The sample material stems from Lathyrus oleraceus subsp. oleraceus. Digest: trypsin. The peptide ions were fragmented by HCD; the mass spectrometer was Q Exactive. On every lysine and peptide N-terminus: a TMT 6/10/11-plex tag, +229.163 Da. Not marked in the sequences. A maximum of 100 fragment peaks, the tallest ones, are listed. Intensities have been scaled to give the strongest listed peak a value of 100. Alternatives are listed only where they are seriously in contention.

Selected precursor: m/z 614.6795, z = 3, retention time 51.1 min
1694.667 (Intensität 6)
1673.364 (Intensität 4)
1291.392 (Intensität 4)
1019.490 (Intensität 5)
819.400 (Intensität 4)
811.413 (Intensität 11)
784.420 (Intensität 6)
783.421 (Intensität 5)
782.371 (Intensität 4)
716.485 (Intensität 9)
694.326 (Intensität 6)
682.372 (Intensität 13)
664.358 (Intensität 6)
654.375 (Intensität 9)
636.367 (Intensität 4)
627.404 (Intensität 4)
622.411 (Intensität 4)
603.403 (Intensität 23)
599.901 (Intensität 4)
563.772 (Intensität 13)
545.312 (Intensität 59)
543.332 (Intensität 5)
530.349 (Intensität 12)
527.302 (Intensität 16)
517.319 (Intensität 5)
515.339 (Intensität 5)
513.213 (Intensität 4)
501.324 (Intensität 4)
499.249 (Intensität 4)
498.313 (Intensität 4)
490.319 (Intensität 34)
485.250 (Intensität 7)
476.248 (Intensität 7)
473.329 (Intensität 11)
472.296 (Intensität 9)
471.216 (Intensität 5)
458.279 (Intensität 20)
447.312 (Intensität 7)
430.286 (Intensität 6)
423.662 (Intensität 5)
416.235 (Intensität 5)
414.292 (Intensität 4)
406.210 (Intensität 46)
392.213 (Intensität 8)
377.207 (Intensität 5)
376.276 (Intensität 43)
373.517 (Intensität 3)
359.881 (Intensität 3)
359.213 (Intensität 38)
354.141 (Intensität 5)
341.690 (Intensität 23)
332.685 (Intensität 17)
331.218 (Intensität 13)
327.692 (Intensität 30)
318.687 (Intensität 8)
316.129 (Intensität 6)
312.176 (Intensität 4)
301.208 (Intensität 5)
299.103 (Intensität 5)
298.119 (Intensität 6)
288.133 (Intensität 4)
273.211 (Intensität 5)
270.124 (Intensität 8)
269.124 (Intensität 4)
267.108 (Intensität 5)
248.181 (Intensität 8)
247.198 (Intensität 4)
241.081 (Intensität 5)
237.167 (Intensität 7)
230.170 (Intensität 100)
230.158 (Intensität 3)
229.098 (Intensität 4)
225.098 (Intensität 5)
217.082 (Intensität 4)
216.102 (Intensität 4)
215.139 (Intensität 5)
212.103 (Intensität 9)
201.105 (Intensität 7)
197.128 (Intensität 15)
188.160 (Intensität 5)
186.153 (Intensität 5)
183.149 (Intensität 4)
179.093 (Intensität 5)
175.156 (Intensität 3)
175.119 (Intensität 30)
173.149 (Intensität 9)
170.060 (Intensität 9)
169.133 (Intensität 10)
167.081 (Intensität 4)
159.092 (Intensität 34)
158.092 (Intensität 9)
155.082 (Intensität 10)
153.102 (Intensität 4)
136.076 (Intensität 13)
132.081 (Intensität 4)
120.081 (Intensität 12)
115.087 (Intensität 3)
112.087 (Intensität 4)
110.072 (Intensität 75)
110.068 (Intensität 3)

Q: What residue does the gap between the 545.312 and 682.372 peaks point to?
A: The separation is 137.060, consistent with histidine (H) at residue mass 137.059.

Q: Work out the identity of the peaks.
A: 376.28 -> y1 +K | 490.32 -> y2 +N | 603.40 -> y3 +I | 716.49 -> y4 +L | 359.21 -> b1 +E | 458.28 -> b2 +V | 545.31 -> b3 +S | 682.37 -> b4 +H | 341.69 -> b4^2 | 811.41 -> b5 +E | 406.21 -> b5^2 | 499.25 -> b6^2 +W | 563.77 -> b7^2 +E | 527.30 -> b3-H2O | 664.36 -> b4-H2O | 332.69 -> b4-H2O^2 | 331.22 -> a1 | 430.29 -> a2 | 517.32 -> a3 | 654.38 -> a4 | 783.42 -> a5 | 225.10 -> internal-SH | 267.11 -> internal-HE | 288.13 -> internal-EW-CO | 298.12 -> internal-EW-H2O | 316.13 -> internal-EW | 354.14 -> internal-SHE | 110.07 -> Imm-H | 159.09 -> Imm-W | 230.17 -> tag ion

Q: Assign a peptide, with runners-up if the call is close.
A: EVSHEWELINK (99%)

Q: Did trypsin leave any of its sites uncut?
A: It has none.

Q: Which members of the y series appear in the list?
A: y1, y2, y3 and y4.

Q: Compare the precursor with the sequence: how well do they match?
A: The theoretical value, m/z 614.6769, yields a relative error of +4.2 ppm.